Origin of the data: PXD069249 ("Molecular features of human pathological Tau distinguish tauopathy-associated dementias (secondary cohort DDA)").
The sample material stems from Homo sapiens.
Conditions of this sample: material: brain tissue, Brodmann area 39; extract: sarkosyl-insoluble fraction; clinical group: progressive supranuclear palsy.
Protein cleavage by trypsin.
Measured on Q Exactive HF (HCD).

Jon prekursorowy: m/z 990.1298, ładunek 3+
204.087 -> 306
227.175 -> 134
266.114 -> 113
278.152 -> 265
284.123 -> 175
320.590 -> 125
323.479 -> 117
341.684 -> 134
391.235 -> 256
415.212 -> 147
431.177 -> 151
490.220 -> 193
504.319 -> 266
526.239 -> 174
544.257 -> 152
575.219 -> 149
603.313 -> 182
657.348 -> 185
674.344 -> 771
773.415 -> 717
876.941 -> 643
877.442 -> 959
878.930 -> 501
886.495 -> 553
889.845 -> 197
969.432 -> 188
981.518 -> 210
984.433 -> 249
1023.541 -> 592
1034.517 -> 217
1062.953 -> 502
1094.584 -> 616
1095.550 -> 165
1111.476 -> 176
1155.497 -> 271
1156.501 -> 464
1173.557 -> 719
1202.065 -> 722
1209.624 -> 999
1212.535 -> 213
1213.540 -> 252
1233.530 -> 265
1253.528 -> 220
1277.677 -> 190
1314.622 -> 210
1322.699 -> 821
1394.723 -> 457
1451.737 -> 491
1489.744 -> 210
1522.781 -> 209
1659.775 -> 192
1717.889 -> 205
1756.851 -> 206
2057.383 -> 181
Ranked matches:
#1 GPEGPQGPP[Oxidation]GHQGPP[Oxidation]GPDEC[Propionamide]EILDIIMK [very low]
Precursor neutral mass: 2967.368 Da
Peaks accounted for:
y22^2 1202.065
y21^2 1173.557
y15^2 878.930
y4 504.319
y2 278.152
y3 391.235
b13+i 1213.540
b13 1212.535
y24^2 1314.622
y15 1756.851
y14 1659.775
b3 284.123
b3-H2O 266.114